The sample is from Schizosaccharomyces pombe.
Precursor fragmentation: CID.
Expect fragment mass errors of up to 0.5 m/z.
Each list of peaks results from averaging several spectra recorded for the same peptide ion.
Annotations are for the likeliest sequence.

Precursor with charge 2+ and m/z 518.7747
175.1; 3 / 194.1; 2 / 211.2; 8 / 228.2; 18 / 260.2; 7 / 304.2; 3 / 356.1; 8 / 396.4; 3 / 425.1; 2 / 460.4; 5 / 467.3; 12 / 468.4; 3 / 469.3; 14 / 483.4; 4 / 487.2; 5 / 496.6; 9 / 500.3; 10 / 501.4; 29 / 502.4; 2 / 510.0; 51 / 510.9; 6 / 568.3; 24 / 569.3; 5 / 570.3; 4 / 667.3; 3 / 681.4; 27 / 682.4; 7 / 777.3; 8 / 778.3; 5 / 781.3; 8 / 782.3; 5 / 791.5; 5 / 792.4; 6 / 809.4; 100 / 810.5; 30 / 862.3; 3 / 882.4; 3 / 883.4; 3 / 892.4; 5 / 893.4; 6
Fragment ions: 175.1 is y1, 304.2 is y2, 467.3 is y3, 568.3 is y4, 681.4 is y5, 809.4 is y6, 228.2 is b2, 356.1 is b3, 469.3 is b4, 570.3 is b5, 791.5 is y6-H2O, 792.4 is y6-NH3, 211.2 is b2-NH3, 510.0 is prec-H2O++, 468.4 is y3 M+1, 569.3 is y4 M+1, 682.4 is y5 M+1, 810.5 is y6 M+1
Peptide candidates:
* VQQLTYER, 99%
PTMs: none
Elemental formula: C45H73N13O15
Intensity explained: 71%
Bond coverage: 6 of 7
Protein: Protein pxr1 (pxr1, Q9URX9)
Location: 105-112
Order taken from the database: V1-Q2